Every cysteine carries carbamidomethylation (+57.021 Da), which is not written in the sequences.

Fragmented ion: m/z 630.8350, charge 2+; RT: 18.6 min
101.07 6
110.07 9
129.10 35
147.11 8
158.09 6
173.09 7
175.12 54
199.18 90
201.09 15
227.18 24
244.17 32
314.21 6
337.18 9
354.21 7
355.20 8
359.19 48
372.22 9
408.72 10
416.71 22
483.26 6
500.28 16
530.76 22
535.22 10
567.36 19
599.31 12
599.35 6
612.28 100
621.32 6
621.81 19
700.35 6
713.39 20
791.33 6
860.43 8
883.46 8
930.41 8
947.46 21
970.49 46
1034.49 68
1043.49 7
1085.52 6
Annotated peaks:
mz,ion
147.11,y1 +K
244.17,y2 +P
372.22,y3 +Q
500.28,y4 +Q
599.35,y5 +V
713.39,y6 +N
860.43,y7 +M(ox)
947.46,y8 +S
1034.49,y9 +S
227.18,b2 +LI
314.21,b3 +S
129.10,y1-H2O
354.21,y3-H2O
355.20,y3-NH3
483.26,y4-NH3
883.46,y8-CH4SO
970.49,y9-CH4SO
199.18,a2
101.07,imm Q
Top candidate: LISSM(ox)NVQQPK (0.99)
Mods: oxidation on M5; Chemical formula: C53H93N15O18S; Calculated mass: 1259.6544 Da; Precursor error: +0.9 ppm; Bond coverage: 9 of 10; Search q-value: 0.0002; Source protein: A-kinase anchor protein SPHKAP (SPHKAP, Q2M3C7); Protein positions: 114-124; Organism: Homo sapiens; Neutral mass: 1259.655 Da

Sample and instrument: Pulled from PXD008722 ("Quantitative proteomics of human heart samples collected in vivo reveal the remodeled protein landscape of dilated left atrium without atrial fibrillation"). Origin (species): Homo sapiens. Experimental condition: material: right atrium biopsy; clinical group: mitral valve regurgitation; fraction: 2. For digestion, trypsin was used. Which instrument and fragmentation? Q Exactive and HCD.